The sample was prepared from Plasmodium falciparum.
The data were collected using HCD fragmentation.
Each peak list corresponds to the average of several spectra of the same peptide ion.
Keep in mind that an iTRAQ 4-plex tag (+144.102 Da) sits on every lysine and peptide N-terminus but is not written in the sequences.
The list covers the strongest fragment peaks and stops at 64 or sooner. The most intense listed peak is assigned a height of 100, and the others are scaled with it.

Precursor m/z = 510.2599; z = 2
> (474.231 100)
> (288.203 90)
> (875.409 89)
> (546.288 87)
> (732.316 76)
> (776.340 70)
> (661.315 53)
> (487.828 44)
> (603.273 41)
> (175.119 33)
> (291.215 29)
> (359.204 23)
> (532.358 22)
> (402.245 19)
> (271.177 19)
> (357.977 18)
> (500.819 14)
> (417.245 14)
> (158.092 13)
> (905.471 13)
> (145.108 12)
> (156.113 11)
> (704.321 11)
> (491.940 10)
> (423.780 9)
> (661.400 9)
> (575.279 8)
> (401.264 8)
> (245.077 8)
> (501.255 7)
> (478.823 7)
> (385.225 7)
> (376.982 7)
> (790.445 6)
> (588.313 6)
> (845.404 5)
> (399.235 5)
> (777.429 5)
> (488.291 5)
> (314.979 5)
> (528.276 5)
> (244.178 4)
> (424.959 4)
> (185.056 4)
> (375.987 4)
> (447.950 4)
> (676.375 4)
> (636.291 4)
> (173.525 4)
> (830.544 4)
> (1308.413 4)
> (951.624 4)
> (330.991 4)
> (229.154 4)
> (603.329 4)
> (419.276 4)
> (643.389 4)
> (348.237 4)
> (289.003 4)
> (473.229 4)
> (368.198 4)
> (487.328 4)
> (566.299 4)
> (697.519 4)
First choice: VDDEELR
Assignment confidence: 99%
Chemical formula: C39[13C]3H70N11[15N]O17
Explained intensity: 61%
Bonds covered: 6 of 6
Residues whose order the peaks leave open: none
Matched peaks:
- 474.231: b3
- 288.203: y2
- 546.288: y4
- 732.316: b5
- 776.340: y6
- 661.315: y5
- 603.273: b4
- 175.119: y1
- 359.204: b2
- 271.177: y2-NH3
- 417.245: y3
- 158.092: y1-NH3
- 145.108: whole tag
- 704.321: a5
- 575.279: a4
- 245.077: int(DE)
- 501.255: prec-H2O^2
- 845.404: b6
- 399.235: y3-H2O
- 528.276: y4-H2O
- 244.178: b1